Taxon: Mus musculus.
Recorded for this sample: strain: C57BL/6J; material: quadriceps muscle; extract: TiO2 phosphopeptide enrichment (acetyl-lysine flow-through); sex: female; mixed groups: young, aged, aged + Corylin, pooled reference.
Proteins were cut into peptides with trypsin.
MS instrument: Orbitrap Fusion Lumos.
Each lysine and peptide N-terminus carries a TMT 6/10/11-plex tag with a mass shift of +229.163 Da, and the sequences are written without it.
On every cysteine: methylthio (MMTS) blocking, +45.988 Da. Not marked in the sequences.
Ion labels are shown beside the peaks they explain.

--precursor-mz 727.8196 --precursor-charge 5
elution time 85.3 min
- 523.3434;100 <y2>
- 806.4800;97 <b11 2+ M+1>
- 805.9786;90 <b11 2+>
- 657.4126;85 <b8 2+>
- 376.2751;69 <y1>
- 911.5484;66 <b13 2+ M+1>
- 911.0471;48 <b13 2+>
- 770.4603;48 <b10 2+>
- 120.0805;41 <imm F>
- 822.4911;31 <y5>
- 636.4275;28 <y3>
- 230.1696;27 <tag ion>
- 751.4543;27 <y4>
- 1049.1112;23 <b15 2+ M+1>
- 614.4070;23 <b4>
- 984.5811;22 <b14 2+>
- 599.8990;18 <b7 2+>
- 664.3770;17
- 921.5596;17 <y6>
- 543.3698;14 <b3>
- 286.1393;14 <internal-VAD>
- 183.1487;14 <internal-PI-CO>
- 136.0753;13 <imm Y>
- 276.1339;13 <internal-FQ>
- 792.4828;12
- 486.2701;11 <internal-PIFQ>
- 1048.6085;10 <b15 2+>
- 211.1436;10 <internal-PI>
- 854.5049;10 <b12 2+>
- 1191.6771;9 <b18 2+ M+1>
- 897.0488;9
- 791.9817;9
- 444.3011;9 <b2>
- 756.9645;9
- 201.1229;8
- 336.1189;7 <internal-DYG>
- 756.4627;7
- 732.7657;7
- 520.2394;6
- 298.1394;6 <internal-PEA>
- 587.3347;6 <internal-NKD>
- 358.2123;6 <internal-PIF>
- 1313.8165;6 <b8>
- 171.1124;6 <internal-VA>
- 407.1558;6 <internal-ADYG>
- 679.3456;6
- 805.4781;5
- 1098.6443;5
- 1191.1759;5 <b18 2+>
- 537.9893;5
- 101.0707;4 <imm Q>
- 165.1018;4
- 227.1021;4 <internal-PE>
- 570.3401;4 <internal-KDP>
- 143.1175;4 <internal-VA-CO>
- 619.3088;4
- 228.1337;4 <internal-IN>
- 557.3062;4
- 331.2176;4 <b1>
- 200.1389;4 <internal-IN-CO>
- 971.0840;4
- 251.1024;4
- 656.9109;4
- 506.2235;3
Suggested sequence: TIVAINKDPEAPIFQVADYGIVADLFK - 0.99
PTMs: only the fixed ones
Molecular formula: C162[13C]12H275N34[15N]3O46
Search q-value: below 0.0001
Taxon: Mus musculus